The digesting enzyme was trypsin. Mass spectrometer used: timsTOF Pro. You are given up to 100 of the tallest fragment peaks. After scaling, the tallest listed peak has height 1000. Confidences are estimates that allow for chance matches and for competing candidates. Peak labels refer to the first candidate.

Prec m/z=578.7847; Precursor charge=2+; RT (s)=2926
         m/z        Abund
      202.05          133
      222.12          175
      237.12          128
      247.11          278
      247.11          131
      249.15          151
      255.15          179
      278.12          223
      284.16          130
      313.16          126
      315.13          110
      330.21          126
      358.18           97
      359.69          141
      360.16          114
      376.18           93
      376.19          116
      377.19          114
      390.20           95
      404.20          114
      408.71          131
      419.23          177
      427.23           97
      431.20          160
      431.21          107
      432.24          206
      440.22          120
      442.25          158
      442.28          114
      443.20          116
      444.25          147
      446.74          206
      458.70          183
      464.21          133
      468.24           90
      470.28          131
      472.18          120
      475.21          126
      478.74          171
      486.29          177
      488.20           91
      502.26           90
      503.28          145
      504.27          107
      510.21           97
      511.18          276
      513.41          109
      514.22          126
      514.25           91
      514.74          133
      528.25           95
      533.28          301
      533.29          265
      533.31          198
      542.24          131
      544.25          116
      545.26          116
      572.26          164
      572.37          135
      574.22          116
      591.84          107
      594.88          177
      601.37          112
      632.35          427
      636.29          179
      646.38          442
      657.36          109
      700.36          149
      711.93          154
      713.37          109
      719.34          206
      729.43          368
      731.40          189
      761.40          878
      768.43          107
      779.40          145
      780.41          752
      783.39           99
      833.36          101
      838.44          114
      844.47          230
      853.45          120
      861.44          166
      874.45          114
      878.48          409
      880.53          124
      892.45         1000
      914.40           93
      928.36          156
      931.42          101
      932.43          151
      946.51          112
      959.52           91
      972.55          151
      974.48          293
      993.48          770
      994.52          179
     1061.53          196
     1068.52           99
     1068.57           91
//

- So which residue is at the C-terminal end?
  Lysine (K).

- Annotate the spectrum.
  y8 892.45, y7 761.40, y9 993.48, y6 646.38, b2-H2O 247.11, b4 511.18, y5 533.29, y4 432.24, a2 237.12

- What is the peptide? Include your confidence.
  YTMDITVDAK
Est. probability: 0.99